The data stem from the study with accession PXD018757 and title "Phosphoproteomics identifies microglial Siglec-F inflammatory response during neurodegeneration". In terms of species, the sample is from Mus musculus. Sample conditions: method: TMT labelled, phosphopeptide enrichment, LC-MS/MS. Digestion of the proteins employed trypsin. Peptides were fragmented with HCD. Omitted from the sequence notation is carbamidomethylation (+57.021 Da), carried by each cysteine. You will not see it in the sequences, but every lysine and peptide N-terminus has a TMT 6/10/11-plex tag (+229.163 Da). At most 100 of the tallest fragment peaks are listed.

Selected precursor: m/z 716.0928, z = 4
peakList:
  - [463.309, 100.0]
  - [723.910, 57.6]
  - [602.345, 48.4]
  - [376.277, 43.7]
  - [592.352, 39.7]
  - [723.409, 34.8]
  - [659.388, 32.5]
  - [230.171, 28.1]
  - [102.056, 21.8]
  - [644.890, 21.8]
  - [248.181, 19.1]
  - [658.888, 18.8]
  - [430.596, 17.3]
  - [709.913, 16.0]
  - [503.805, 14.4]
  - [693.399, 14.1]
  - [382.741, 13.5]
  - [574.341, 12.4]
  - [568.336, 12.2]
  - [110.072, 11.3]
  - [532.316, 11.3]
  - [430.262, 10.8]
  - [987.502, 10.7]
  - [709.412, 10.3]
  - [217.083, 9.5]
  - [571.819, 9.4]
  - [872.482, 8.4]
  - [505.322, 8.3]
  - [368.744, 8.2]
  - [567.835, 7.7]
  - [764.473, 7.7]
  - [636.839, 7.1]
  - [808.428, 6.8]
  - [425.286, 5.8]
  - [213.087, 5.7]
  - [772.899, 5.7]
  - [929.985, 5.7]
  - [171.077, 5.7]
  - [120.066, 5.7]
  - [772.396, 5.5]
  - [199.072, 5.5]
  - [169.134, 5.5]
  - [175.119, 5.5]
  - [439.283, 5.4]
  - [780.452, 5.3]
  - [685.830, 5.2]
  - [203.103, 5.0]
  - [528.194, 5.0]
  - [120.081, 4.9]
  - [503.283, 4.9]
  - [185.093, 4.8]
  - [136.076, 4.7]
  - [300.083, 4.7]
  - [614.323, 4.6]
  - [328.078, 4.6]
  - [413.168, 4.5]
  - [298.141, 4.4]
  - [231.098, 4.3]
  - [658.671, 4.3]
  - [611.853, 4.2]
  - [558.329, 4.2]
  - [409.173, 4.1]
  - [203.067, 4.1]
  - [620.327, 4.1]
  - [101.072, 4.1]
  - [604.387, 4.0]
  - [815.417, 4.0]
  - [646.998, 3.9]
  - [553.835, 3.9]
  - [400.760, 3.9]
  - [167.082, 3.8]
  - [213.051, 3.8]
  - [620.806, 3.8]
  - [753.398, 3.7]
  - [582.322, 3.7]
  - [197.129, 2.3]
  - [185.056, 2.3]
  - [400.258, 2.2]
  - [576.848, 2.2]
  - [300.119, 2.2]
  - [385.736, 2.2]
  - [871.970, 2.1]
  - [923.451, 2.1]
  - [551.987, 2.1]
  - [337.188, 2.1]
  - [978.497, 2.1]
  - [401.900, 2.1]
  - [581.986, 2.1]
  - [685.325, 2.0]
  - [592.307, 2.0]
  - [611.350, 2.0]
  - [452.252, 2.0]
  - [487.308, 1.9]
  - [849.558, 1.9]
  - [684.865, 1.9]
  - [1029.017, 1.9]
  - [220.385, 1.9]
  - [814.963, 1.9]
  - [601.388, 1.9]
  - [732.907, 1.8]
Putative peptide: RQLHIEGAS[+79.9663]LELS[+79.9663]DDDTESK
Assignment confidence: 0.99
Other contenders: none in contention
Modifications: phosphorylation on S9 and phosphorylation on S13
Error: +4.3 ppm
Share of listed intensity explained: 58%
Bond coverage: 12 of 19
Source protein: Myosin-10 (Myh10, Q61879)
Location: 1944-1963
Fragment annotation: y1 376.277, y2 463.309, y3 592.352, y4 693.399, y5 808.428, y6 923.451, b4 764.473, b4²⁺ 382.741, b5²⁺ 439.283, b6²⁺ 503.805, b7²⁺ 532.316, b8²⁺ 567.835, b11²⁺ 772.396, y3-H2O 574.341, b9-H3PO4²⁺ 602.345, b10-H3PO4²⁺ 658.888, b11-H3PO4²⁺ 723.409, internal DT-H2O 199.072, internal TE-CO 203.103, internal TE-H2O 213.087, internal DT 217.083, internal TE 231.098, immonium Q 101.072, immonium E 102.056, immonium H 110.072, whole tag 230.171, b11-H3PO4²⁺ isotope 723.910, b11²⁺ isotope 772.899